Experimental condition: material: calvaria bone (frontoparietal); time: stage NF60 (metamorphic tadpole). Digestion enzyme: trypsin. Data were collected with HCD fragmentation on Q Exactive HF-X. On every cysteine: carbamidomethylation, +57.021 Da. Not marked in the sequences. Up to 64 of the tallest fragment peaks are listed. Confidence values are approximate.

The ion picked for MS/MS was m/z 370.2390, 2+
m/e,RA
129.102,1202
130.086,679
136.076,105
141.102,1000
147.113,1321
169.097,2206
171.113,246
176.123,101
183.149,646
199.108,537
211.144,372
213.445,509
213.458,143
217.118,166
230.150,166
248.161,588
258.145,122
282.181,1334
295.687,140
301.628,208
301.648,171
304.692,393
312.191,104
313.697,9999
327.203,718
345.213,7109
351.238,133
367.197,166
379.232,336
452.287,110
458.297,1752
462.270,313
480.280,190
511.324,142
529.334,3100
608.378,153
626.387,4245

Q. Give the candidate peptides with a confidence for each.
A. IPALPTK - 99%

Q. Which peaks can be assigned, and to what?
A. 147.113 y1, 248.161 y2, 345.213 y3, 458.297 y4, 529.334 y5, 626.387 y6, 313.697 y6(2+), 211.144 b2, 282.181 b3, 129.102 y1-18, 130.086 y1-17, 230.150 y2-18, 327.203 y3-18, 511.324 y5-18, 608.378 y6-18, 304.692 y6-18(2+), 183.149 a2, 141.102 internal PA-28, 169.097 internal PA, 171.113 internal PT-28, 199.108 internal PT, 312.191 internal LPT, 379.232 internal PALP, 480.280 internal PALPT

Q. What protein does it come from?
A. Mimecan (ogn.S, Q66KZ5), residues 175 to 181; number of other genes with the same peptide: 2.

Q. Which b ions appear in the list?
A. b2 and b3.

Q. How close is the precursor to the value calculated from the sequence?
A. The calculated value is m/z 370.2393, and the resulting error is -0.7 ppm.